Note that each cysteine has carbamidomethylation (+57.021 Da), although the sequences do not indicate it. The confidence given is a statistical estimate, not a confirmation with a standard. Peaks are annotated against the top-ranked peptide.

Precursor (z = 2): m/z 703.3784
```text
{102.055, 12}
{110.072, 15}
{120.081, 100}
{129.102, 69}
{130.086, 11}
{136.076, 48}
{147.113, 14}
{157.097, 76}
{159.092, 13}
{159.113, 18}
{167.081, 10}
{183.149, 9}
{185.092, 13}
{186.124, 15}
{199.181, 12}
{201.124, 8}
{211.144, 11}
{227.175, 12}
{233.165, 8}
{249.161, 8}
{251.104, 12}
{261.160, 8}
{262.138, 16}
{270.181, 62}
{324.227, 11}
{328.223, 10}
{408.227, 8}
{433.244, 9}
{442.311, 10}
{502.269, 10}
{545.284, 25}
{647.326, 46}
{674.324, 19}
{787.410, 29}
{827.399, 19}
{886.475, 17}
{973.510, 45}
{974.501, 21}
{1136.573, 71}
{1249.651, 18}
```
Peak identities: y1 +K at 147.113, y3 +NF at 408.227, y4 +H at 545.284, y5 +E at 674.324, y6 +L at 787.410, y7 +V at 886.475, y8 +S at 973.510, y9 +Y at 1136.573, y10 +I at 1249.651, b1 +(carb)-I at 157.097, b2 +I at 270.181, b3 +Y at 433.244, y1-NH3 at 130.086, b4-H2O at 502.269, a1 at 129.102, internal YS at 251.104, imm. E at 102.055, imm. H at 110.072, imm. F at 120.081, imm. Y at 136.076
Putative IDs:
* (carb)-IIYSVLEHNFK (85%)
Mods: carbamylation on the N-terminus
Chemical formula: C66H100N16O18
Calculated mass: 1404.7402 Da
Matched intensity: 71%
Backbone bonds with an ion: 9 of 10
Protein: Glycine--tRNA ligase (NEMVEDRAFT_v1g162025, A7RRU7)
Species: Nematostella vectensis
Neutral mass: 1404.742 Da
Order taken from the database: N9-F10

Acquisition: Origin (species): Nematostella vectensis. The proteins underwent trypsin digestion. Which instrument? Q Exactive. Note that fragments of known charge are reported as if singly charged.